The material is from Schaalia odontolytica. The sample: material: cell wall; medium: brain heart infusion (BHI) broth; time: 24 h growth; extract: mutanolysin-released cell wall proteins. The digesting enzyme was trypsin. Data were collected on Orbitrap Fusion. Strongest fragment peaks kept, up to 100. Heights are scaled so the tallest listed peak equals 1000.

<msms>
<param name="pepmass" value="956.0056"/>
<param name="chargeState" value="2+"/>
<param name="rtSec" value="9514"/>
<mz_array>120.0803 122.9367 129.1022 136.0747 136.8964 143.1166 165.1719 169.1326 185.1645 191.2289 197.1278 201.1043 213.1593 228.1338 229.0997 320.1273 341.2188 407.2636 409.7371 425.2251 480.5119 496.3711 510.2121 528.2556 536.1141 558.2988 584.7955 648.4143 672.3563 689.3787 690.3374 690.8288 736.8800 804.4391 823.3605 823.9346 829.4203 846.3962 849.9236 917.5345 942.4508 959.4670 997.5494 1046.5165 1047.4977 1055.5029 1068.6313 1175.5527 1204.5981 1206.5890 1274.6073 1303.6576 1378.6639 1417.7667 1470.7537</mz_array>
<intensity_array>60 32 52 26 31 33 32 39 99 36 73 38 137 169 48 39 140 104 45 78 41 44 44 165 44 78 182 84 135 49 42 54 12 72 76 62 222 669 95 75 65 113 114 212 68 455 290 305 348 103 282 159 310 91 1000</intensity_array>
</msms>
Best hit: LVPMPVVESLPTESAEGR
Probability correct: 90%
Molecular formula: C83H139N21O28S
Error: +7.7 ppm
Explained intensity: 41%
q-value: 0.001
Protein match: ABC transporter (APY09_03575, A0A0V8RZI1)
Location: 241-258
Protein's organism: Schaalia odontolytica
Neutral mass: 1909.997 Da
Cleavage: one end was not made by the enzyme
Order not fixed by the main ion series: L1-V2, P3-M4, P5-V6, P11-R18
Annotation: 846.3962 y8 | 959.4670 y9 | 1046.5165 y10 | 1175.5527 y11 | 1274.6073 y12 | 1470.7537 y14 | 849.9236 y16²⁺ | 213.1593 b2 | 942.4508 y9-NH3 | 185.1645 a2 | 425.2251 internal VPMP